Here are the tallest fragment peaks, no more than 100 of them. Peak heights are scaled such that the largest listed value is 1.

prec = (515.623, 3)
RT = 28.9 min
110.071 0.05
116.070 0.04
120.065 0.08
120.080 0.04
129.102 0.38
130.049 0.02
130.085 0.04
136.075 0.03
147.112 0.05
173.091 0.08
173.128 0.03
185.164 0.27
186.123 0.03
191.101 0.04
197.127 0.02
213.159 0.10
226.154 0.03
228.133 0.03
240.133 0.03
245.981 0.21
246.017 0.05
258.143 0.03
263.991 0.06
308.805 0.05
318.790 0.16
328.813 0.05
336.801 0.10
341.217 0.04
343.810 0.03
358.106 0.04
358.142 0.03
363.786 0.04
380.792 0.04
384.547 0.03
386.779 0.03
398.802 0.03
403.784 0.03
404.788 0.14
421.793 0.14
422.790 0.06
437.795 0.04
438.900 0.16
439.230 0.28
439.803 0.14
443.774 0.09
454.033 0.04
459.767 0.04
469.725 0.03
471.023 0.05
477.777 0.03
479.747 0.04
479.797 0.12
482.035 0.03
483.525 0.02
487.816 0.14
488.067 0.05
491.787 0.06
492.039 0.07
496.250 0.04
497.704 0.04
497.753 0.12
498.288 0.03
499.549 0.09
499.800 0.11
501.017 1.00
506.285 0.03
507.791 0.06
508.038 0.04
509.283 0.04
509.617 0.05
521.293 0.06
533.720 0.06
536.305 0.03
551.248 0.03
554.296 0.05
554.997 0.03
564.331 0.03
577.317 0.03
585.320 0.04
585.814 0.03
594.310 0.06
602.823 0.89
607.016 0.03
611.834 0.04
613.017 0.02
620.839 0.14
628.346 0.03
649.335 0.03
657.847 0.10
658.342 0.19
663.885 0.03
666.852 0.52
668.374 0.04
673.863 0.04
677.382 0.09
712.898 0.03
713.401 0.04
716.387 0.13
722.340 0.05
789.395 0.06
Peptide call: LVQPTKRPEGRTY
Conf.: high
PTMs: none
Elemental formula: C68H113N21O20
Calculated mass: 1543.8471 Da
Matched intensity: 32%
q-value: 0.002
Protein's organism: Homo sapiens
Measured neutral mass: 1543.847 Da
Fragment matches: {"136.075": "immonium Y", "185.164": "a2", "213.159": "b2", "341.217": "b3", "439.230": "y3", "496.250": "y4", "509.617": "precursor-18^3", "554.296": "y9^2", "594.310": "y10-17^2", "602.823": "y10^2", "657.847": "y11-18^2", "658.342": "y11-17^2", "666.852": "y11^2", "716.387": "y12^2", "722.340": "y6"}

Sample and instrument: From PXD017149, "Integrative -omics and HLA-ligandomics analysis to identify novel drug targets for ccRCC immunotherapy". The origin of the sample is Homo sapiens. Experimental condition: material: tumor tissue; clinical group: clear cell renal cell carcinoma; extract: HLA class II peptides (Tü39 and L243 immunoprecipitation). These peptides were analyzed without prior protease digestion. Tandem mass spectra were obtained on LTQ Orbitrap by means of HCD fragmentation.